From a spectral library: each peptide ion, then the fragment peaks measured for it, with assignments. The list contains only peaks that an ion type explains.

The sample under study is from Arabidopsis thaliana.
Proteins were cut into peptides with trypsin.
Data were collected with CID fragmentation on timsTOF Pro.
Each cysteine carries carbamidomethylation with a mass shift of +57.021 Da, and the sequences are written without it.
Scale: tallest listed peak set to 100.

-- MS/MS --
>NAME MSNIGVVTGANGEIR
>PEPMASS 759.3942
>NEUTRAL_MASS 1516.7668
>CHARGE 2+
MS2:
384.2318, 17 internal NIGV
486.2050, 17 b5-NH3
503.2339, 10 b5
574.3090, 21 a6
585.2754, 13 b6-NH3
588.3224, 11 y5
602.3047, 48 b6
659.3566, 17 y6
699.3557, 19 y7-NH3
716.3800, 100 y7
750.3998, 17 precursor-H2O^2
802.4037, 11 b8
817.4163, 30 y8
916.5009, 89 y9
930.4821, 15 b10
1015.5536, 23 y10
1072.6001, 46 y11
1299.7097, 11 y13
How sure: very strong